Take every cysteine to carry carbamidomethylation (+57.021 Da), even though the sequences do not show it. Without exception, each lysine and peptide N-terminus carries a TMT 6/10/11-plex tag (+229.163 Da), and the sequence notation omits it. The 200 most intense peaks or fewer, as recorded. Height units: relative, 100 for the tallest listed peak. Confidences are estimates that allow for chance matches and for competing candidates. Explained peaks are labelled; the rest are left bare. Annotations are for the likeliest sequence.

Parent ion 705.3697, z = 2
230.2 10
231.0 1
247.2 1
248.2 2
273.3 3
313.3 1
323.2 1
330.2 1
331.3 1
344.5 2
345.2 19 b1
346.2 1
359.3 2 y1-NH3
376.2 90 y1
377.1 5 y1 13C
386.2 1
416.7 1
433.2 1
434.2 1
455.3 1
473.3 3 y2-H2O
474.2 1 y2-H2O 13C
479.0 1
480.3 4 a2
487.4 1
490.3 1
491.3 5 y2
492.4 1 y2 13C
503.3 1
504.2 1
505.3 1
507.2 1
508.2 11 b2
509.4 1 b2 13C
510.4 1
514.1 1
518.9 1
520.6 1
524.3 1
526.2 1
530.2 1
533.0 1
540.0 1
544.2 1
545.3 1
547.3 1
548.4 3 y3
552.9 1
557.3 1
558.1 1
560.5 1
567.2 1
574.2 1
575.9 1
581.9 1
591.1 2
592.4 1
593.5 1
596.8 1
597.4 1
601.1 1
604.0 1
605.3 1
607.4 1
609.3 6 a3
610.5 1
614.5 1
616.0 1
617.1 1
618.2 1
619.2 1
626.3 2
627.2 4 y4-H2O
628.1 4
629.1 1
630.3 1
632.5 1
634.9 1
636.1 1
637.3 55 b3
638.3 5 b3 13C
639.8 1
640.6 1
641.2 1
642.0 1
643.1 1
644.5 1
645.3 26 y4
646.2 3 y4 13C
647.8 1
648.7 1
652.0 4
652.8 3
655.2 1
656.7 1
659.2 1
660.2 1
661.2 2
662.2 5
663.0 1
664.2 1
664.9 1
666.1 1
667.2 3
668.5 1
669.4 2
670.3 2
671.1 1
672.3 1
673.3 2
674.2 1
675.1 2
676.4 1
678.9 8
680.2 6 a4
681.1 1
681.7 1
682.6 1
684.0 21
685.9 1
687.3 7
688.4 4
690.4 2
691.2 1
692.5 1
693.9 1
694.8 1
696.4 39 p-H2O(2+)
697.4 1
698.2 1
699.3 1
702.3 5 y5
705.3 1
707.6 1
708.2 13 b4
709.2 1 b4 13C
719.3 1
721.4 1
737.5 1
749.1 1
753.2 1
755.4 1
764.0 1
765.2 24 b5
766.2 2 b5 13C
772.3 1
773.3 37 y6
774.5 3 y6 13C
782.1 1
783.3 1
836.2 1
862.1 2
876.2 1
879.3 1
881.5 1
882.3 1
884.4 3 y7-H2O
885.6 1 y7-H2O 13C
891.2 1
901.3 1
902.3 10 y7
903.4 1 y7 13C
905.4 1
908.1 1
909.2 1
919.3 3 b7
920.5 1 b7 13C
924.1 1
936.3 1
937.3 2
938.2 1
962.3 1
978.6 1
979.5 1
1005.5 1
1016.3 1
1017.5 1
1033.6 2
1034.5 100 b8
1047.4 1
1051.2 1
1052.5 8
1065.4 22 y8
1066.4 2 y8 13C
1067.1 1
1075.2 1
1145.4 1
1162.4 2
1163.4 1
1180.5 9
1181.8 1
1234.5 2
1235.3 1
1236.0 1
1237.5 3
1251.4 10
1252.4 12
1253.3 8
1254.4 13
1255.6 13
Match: DYEAGPGDK
Certainty: 0.99
Modifications: only the fixed ones | Precursor error: +0.6 ppm | Cleavages seen: 8 of 8 | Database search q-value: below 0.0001 | From protein: Cortactin-binding protein 2 (Cttnbp2, B9EJA2) | Measured neutral mass: 1408.725 Da | Order not fixed by the main ion series: none

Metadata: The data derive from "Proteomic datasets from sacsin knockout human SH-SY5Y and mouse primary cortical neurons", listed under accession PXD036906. Material from Mus musculus was analysed. Enzyme used for proteolysis: trypsin. Method used for fragmentation: CID. Fragment tolerance: 0.5 m/z.